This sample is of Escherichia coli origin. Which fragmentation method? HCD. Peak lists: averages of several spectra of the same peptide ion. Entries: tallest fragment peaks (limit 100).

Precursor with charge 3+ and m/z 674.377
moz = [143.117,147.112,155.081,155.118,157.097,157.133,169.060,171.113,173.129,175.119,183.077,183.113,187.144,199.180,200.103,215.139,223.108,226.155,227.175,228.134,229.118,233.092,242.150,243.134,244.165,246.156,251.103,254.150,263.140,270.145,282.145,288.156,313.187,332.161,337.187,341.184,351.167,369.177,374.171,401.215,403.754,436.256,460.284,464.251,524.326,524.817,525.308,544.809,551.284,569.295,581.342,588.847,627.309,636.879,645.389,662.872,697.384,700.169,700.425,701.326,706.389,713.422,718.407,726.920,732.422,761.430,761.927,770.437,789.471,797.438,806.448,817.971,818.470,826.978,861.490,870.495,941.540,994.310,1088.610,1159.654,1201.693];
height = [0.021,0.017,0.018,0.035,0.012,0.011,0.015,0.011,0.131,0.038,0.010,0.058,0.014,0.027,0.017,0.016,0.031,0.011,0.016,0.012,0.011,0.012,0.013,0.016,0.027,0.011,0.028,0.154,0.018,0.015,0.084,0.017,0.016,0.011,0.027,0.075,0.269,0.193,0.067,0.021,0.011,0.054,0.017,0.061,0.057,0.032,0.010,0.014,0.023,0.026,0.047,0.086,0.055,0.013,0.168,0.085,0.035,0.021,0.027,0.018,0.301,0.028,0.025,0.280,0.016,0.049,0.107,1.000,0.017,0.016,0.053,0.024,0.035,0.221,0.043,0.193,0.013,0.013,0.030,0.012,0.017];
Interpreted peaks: {"y1+": 147.112, "y6++": 403.754, "y8++": 524.326, "y9++": 588.847, "y10++": 645.389, "y11++": 726.920, "y12++": 770.437, "y13++": 826.978, "y14++": 870.495, "b2+": 169.060, "b3+": 282.145, "b4+": 369.177, "b6+": 569.295, "y6-NH3+": 789.471, "y9-NH3+": 1159.654, "y10-NH3++": 636.879, "y11-NH3++": 718.407, "y12-H2O++": 761.430, "y12-NH3++": 761.927, "y13-H2O++": 817.971, "y13-NH3++": 818.470, "y14-H2O++": 861.490, "b4-H2O+": 351.167, "b5-H2O+": 464.251, "b6-H2O+": 551.284, "a3+": 254.150, "a4+": 341.184, "internal-GI-CO": 143.117, "internal-GI": 171.113, "internal-LE-CO": 215.139, "internal-SY-CO": 223.108, "internal-SY-H2O": 233.092, "internal-QL": 242.150, "internal-LE": 243.134, "internal-SY": 251.103, "internal-SLS-H2O": 270.145, "internal-SLS": 288.156}
Likeliest peptide: Q(pyro)GISLSYLEQLFSRLRK (prob. 0.99)
PTMs: cyclisation to pyroglutamate on Q1 | Molecular formula: C92H149N25O26 | Theoretical neutral mass: 2020.1106 Da | Matched intensity: 69% | Cleavages seen: 10 of 16 | Species: Escherichia coli